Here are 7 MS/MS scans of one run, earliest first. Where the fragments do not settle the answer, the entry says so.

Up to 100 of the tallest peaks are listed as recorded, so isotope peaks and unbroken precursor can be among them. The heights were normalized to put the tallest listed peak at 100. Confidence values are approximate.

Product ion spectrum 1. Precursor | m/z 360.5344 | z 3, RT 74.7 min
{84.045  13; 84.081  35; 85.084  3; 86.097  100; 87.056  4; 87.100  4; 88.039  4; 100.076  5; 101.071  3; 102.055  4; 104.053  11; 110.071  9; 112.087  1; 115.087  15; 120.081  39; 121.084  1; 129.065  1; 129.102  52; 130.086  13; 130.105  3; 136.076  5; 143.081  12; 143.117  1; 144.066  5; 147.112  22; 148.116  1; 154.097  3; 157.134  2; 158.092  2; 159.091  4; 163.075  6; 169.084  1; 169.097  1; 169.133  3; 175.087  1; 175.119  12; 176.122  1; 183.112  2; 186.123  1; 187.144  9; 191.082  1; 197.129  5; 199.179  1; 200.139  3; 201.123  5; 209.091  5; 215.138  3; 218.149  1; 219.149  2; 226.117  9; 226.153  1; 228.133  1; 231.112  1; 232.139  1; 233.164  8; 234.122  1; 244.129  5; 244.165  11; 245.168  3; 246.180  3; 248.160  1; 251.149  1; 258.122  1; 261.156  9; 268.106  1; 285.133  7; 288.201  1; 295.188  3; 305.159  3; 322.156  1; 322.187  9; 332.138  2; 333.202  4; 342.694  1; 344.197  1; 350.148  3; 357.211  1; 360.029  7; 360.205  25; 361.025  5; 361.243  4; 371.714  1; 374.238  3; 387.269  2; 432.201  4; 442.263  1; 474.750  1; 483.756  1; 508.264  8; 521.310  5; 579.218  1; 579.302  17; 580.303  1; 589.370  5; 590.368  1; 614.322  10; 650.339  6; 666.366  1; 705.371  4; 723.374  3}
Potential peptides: {"IDKW(+15.99)FLNK": "fair"}
Assigned peaks:
86.097: immonium L/I
129.102: y1-H2O
120.081: immonium F
84.081: immonium K-NH3
147.112: y1
130.086: y1-NH3
261.156: y2
244.129: y2-NH3
521.310: y4
201.123: a2
87.100: immonium L/I+i
87.056: immonium N
88.039: immonium D
159.091: immonium W
374.238: y3
130.105: y1-H2O+i
723.374: y5
85.084: immonium K-NH3+i
121.084: immonium F+i
148.116: y1+i
357.211: b3
474.750: y7-H2O^2
483.756: y7^2

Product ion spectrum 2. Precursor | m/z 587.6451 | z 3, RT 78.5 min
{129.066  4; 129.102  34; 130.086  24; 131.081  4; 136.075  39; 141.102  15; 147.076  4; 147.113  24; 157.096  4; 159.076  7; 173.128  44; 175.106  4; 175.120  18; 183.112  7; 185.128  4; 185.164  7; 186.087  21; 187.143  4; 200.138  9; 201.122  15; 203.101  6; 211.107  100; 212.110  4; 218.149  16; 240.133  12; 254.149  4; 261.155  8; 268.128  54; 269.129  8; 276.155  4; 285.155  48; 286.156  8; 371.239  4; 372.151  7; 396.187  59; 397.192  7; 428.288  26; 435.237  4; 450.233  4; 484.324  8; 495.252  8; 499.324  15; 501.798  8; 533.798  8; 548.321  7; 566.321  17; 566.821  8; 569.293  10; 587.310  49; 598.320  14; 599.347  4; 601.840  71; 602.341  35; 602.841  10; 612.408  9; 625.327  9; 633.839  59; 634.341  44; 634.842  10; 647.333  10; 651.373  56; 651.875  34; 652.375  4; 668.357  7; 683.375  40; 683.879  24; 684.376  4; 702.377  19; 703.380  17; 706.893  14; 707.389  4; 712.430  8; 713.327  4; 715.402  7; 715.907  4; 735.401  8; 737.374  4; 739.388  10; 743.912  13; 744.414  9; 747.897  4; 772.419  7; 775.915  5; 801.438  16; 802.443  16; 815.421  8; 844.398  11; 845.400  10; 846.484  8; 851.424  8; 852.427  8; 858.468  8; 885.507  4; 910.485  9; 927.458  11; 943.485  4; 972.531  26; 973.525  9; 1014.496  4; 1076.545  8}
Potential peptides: {"IN(-17.03)GQVAERPQHLIM(+15.99)R": "fair", "INGQ(-17.03)VAERPQHLIM(+15.99)R": "speculative"}
The doubt is over which residue is modified.
Assigned peaks, assuming the first:
211.107: b2
601.840: y10-CH4SO^2
396.187: b4
633.839: y10^2
651.373: y11-CH4SO^2
268.128: b3
285.155: internal-GQV
634.341: y10^2+i
683.375: y11^2
602.341: y10-CH4SO^2+i
651.875: y11-CH4SO^2+i
683.879: y11^2+i
175.120: y1
566.321: y9-CH4SO^2
598.320: y9^2
743.912: y13-CH4SO^2
240.133: a3
602.841: y10-CH4SO^2+2i
634.842: y10^2+2i
910.485: y7
744.414: y13-CH4SO^2+i
625.327: y10-NH3^2
815.421: y14-H2O^2
533.798: y8^2
501.798: y8-CH4SO^2
286.156: internal-GQV+i
495.252: b5
484.324: y4-CH4SO
269.129: b3+i
566.821: y9-CH4SO^2+i
1076.545: b10
183.112: a2
668.357: y5-NH3
548.321: y4
397.192: b4+i
775.915: y13^2
212.110: b2+i
652.375: y11-CH4SO^2+2i
684.376: y11^2+2i
435.237: y3
371.239: y3-CH4SO

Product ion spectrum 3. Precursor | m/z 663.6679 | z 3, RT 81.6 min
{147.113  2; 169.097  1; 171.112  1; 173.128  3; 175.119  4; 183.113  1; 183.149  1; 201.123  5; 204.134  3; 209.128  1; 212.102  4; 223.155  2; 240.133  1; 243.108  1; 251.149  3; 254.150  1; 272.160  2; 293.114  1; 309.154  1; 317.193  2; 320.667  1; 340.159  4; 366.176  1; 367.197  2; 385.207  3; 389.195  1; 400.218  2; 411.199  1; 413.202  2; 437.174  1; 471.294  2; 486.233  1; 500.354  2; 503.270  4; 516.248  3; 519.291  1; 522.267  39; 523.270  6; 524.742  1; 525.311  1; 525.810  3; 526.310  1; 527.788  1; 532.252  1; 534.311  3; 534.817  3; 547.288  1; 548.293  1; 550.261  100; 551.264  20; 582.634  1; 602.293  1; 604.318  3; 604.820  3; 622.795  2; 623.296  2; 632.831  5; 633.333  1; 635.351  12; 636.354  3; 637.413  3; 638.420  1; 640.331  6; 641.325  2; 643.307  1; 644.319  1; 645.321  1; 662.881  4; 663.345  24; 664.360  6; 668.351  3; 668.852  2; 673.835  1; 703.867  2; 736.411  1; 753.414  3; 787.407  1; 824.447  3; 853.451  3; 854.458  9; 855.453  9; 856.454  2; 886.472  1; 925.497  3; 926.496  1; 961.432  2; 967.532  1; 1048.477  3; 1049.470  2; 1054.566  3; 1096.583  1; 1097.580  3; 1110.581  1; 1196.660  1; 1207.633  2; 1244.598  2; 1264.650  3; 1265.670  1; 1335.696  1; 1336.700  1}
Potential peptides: {"GANPNQAAGPGGATALHWAAR picked at isotope +1": "firm"}
Modifications: none
Source protein: Probable palmitoyltransferase AKR2 (AKR2, Q12013)
Location: 107-127
Organism: Saccharomyces cerevisiae
Order not fixed by the main ion series: G1-N3, N5-Q6, G11-A13
Assigned peaks:
640.331: y5
632.831: y13^2
503.270: y4
175.119: y1
340.159: b4
925.497: y8
604.318: y12^2
668.351: y14^2
753.414: y6
604.820: y12^2+i
824.447: y7
1264.650: y13
1207.633: y12
703.867: y15^2
317.193: y3
668.852: y14^2+i
1335.696: y14
926.496: y8+i
633.333: y13^2+i
582.634: y18^3
1110.581: y11
243.108: b3
437.174: b5-NH3
547.288: y11-NH3^2
320.667: y5^2
1336.700: y14+i

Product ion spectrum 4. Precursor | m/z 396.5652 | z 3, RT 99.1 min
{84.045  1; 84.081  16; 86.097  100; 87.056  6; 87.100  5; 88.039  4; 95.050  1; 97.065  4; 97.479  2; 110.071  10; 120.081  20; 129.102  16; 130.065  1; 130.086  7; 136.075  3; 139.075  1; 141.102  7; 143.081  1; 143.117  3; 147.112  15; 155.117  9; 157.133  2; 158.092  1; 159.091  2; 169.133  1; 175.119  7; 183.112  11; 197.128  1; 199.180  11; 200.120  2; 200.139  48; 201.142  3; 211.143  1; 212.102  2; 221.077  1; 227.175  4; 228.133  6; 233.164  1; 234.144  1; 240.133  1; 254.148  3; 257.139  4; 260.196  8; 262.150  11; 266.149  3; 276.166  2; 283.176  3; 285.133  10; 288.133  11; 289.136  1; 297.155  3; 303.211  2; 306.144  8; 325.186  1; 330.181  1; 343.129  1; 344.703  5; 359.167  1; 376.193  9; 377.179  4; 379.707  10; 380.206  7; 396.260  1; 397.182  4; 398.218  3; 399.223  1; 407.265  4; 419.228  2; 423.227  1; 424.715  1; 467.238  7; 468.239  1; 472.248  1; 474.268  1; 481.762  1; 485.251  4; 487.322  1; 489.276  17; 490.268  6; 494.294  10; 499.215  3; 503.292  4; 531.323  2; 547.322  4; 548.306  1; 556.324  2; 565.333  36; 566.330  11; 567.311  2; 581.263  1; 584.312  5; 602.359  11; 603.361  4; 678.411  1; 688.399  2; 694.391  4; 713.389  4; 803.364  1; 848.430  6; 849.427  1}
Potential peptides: {"HFISVILNSR picked at isotope +2": "firm"}
Modifications: none
Source protein: Protein SDS24 (SDS24, P38314)
Location: 349-358
Organism: Saccharomyces cerevisiae
Order not fixed by the main ion series: H1-F2
Assigned peaks:
86.097: immonium L/I
120.081: immonium F
489.276: y4
262.150: y2
602.359: y5
285.133: b2
110.071: immonium H
376.193: y3
175.119: y1
467.238: b4-H2O
87.056: immonium N
87.100: immonium L/I+i
584.312: b5
485.251: b4
257.139: a2
603.361: y5+i
398.218: b3
556.324: a5
359.167: y3-NH3
472.248: y4-NH3
158.092: y1-NH3
468.239: b4-H2O+i
399.223: b3+i

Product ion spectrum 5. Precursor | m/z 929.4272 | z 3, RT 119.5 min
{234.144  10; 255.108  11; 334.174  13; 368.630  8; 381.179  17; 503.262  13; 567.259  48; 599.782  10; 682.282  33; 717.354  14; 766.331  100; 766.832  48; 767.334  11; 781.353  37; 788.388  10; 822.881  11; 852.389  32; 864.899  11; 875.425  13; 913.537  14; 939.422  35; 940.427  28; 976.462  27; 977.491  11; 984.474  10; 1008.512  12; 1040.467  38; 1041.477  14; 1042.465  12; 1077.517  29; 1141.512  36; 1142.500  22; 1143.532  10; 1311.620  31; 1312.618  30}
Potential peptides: {"IGYFTQHHVDSMDLTTSAVDWM(+15.99)SK picked at isotope +1": "good"}
Modifications: oxidation on M22
Source protein: Protein GCN20 (GCN20, P43535)
Location: 597-620
Organism: Saccharomyces cerevisiae
Order not fixed by the main ion series: I1-Y3, F4-H8, V9-D10, S11-D13, S23-K24
Assigned peaks:
766.331: b13^2
766.832: b13^2+i
567.259: y4
1040.467: y9
781.353: y6
1141.512: y10
939.422: y8
682.282: y5
852.389: y7
1077.517: y10-CH4SO
940.427: y8+i
381.179: y3
717.354: y6-CH4SO
1041.477: y9+i
875.425: y8-CH4SO
503.262: y4-CH4SO
334.174: b3
822.881: b14^2
767.334: b13^2+2i
788.388: y7-CH4SO
599.782: b10^2
234.144: y2
984.474: b8

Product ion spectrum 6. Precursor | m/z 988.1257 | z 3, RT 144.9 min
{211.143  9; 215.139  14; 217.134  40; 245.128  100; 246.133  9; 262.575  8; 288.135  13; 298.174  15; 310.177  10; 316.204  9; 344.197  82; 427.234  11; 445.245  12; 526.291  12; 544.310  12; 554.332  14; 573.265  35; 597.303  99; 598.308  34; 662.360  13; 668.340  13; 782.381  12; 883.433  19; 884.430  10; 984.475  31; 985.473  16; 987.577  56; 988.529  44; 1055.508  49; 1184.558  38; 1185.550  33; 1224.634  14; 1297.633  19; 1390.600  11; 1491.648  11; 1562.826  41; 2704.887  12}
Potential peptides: {"LIMSC(+45.99)QPPDFTNMKIDTSLNGNNAYK picked at isotope +1": "tentative"}
Assigned peaks:
1184.558: y21^2
883.433: y16-H2O^2
445.245: b4
427.234: b4-H2O
310.177: y2

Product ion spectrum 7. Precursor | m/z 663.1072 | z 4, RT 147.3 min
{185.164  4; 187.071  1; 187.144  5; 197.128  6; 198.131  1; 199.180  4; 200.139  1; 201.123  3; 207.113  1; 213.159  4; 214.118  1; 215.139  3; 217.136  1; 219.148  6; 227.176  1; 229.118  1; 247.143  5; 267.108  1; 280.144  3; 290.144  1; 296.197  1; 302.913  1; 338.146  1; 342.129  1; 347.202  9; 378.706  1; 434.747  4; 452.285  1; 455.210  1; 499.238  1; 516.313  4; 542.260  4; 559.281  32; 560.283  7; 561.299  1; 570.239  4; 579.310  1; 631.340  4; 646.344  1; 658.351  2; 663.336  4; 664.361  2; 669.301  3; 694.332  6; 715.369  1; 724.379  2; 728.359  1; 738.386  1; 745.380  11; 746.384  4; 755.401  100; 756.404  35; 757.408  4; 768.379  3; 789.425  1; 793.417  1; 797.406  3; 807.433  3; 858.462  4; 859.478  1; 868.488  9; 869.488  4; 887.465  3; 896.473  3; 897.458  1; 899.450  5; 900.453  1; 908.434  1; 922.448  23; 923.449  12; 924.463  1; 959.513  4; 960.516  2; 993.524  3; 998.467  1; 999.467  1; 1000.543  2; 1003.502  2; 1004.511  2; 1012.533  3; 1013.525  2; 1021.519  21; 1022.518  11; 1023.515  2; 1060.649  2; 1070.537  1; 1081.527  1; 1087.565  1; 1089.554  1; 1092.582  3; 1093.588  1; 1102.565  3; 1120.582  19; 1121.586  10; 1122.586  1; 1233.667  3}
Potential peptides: {"FVVKDGKGEEIGSTIQTLNDLIDR picked at isotope +2": "good"}
Modifications: none
Source protein: Tricalbin-1 (TCB1, Q12466)
Location: 593-616
Organism: Saccharomyces cerevisiae
Order not fixed by the main ion series: F1-V2, V3-E10, I11-T14, D23-R24
Assigned peaks:
1021.519: y19-NH3^2
745.380: y6
219.148: a2
247.143: b2
631.340: y5
516.313: y4
746.384: y6+i
858.462: y7
959.513: y8
960.516: y8+i
658.351: precursor-NH3^4
724.379: b14^2
728.359: y6-NH3
1087.565: y9
715.369: b14-H2O^2
1089.554: b10
1070.537: y9-NH3
290.144: y2

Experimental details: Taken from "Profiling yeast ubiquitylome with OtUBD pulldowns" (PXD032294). organism=Saccharomyces cerevisiae. Recorded for this sample: material: whole cell lysate, affinity pulldown eluate; medium: YPD; time: mid-exponential phase. The protein sample was treated with trypsin for digestion. Measurements were performed with Q Exactive as the instrument.